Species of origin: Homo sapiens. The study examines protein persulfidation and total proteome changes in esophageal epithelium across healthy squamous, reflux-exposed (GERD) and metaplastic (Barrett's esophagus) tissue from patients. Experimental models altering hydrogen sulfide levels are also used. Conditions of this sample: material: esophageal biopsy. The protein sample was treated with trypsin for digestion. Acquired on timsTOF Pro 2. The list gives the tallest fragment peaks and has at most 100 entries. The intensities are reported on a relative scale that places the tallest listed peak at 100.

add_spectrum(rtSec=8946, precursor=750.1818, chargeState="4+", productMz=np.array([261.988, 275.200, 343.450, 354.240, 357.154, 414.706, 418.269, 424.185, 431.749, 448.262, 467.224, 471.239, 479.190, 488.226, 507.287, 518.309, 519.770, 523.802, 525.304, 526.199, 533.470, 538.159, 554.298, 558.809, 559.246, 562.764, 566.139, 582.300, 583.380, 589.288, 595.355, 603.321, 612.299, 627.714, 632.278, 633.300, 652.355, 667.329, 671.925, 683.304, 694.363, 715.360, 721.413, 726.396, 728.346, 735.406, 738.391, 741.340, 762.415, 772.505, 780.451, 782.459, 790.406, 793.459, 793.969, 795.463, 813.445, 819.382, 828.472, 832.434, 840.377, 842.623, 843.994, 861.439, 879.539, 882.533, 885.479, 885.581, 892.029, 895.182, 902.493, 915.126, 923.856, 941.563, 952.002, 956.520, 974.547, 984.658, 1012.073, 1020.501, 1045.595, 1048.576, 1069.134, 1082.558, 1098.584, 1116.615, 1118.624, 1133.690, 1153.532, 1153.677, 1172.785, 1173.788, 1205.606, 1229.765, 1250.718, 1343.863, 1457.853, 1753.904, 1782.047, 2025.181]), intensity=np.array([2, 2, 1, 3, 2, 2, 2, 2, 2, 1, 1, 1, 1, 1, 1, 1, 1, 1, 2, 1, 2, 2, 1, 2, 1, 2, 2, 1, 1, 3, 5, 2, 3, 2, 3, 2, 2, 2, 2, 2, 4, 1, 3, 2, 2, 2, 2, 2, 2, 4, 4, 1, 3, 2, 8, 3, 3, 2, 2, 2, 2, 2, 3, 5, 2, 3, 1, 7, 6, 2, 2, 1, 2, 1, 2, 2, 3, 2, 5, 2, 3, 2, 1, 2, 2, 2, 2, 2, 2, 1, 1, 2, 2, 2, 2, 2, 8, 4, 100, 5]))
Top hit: TIIGSFNGALAAVPVQ[+0.9840]DLGSTVIKEVLKR (confidence 80%); or TIIGSFNGALAAVPVQDLGSTVIKEVLKR with an M+1 precursor (confidence 10%); or none of these (confidence 10%)
From protein: Acetyl-CoA acetyltransferase, cytosolic (ACAT2, Q9BWD1)
Location: 16-44
Fragment assignments (top candidate):
- 671.925: y12++
- 762.415: a8
- 772.505: y6
- 790.406: b8
- 793.969: y14++
- 861.439: b9
- 885.581: y7
- 892.029: y16++
- 941.563: y17++
- 956.520: b10-H2O
- 974.547: b10
- 984.658: y8
- 1069.134: y20++
- 1098.584: b12-H2O
- 1116.615: b12
- 1229.765: y11
- 1457.853: y13